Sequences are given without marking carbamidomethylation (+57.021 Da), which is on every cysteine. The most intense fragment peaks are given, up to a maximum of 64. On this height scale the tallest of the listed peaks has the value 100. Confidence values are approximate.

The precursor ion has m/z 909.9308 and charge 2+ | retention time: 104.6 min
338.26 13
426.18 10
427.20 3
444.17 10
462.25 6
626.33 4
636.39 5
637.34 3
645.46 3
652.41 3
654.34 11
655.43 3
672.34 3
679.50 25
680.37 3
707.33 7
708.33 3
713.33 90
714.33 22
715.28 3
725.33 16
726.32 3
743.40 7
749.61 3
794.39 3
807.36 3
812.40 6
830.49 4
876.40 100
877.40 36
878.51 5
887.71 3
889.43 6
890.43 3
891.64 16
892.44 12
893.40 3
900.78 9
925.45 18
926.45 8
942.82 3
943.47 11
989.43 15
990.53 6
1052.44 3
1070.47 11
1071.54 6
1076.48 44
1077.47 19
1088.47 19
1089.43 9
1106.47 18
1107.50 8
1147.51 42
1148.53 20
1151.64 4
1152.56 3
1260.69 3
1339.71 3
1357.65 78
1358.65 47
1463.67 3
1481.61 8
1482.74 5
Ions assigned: y2 at 338.26 | y5 at 713.33 | y6 at 876.40 | y7 at 989.43 | y8 at 1076.48 | y9 at 1147.51 | y10 at 1260.69 | y11 at 1357.65 | y11(2+) at 679.50 | b5 at 462.25 | b7 at 672.34 | b8 at 743.40 | b9 at 830.49 | b10 at 943.47 | b11 at 1106.47 | b14 at 1481.61 | y11-18 at 1339.71 | b5-18 at 444.17 | b7-18 at 654.34 | b8-18 at 725.33 | b9-18 at 812.40 | b10-18 at 925.45 | b11-18 at 1088.47 | b14-18 at 1463.67 | precursor-18(2+) at 900.78 | b7-18+i at 655.43 | y5+i at 714.33 | y6+i at 877.40 | y7+i at 990.53 | y8+i at 1077.47 | b11-18+i at 1089.43 | b11+i at 1107.50 | y9+i at 1148.53 | y11+i at 1358.65 | b14+i at 1482.74
Potential peptides:
- STDGTPIASIYPYDYR - 0.99
Error: -0.1 ppm | Matched intensity: 84% | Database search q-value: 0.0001 | Order not shown by the fragments: S1-T5, P12-D14, Y15-R16

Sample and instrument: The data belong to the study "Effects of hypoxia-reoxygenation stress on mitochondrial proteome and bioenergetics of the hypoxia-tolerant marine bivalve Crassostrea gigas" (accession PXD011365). The sample was obtained from Magallana gigas. Protein cleavage by trypsin. MS/MS fragmentation: CID. Expect fragment mass errors of up to 0.5 m/z.